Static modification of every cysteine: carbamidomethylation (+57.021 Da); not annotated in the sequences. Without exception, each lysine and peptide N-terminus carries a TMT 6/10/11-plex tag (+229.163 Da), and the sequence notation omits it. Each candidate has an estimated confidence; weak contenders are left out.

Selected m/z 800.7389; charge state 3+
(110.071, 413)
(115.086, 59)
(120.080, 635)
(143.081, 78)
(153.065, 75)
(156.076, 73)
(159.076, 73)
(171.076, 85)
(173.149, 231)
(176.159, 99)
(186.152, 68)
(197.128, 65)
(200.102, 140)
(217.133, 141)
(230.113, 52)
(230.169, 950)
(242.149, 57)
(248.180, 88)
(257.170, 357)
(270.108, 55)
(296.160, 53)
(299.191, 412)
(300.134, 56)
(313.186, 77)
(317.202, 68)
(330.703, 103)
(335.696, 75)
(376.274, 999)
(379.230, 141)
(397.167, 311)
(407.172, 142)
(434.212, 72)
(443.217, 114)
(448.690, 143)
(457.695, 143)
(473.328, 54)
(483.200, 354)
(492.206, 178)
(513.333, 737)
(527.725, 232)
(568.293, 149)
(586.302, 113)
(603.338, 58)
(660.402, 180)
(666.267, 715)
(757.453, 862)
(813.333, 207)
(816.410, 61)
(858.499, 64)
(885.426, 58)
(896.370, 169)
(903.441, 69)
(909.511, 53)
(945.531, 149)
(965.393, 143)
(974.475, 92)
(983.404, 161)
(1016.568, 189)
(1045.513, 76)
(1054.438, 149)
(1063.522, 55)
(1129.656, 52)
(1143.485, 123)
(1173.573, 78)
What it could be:
* S(+79.97)PGDFTSAAQLASTPFHK (confidence 99%)
Elemental formula: C99[13C]8H165N24[15N]2O34P | Calculated monoisotopic mass: 2399.1928 Da | Precursor mass error: +0.9 ppm | Explained intensity: 72% | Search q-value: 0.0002 | Protein match: Mitotic checkpoint serine/threonine-protein kinase BUB1 (BUB1, O43683) | Protein's organism: Homo sapiens | Neutral mass: 2399.195 Da
Interpreted peaks:
ion	m/z
y1	376.274
y2	513.333
y2 2+	257.170
y3	660.402
y3 2+	330.703
y4	757.453
y4 2+	379.230
y5	858.499
y6	945.531
y7	1016.568
y8	1129.656
b1	397.167
b4	666.267
b5	813.333
b9	1143.485
b4-H3PO4	568.293
b6-H3PO4	816.410
b6-H2O	896.370
b7-H3PO4	903.441
b7-H2O	983.404
b8-H3PO4	974.475
b8-H2O	1054.438
b9-H3PO4	1045.513
b10-H3PO4	1173.573
int(AA-CO)	115.086
int(AA)	143.081
int(SA)	159.076
int(AQ)	200.102
int(SAA)	230.113
int(QL)	242.149
int(PGD)	270.108
int(AQL)	313.186
imm H	110.071
imm F	120.080
tag ion	230.169

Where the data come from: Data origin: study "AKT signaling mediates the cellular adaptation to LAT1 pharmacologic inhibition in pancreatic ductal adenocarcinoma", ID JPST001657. Sample source (organism): Homo sapiens. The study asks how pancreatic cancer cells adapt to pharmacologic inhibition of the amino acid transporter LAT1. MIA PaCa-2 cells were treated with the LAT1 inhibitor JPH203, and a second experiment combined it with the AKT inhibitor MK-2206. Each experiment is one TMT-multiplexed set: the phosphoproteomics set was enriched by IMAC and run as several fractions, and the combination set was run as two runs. Enzyme: trypsin. The measurements were made on Q Exactive.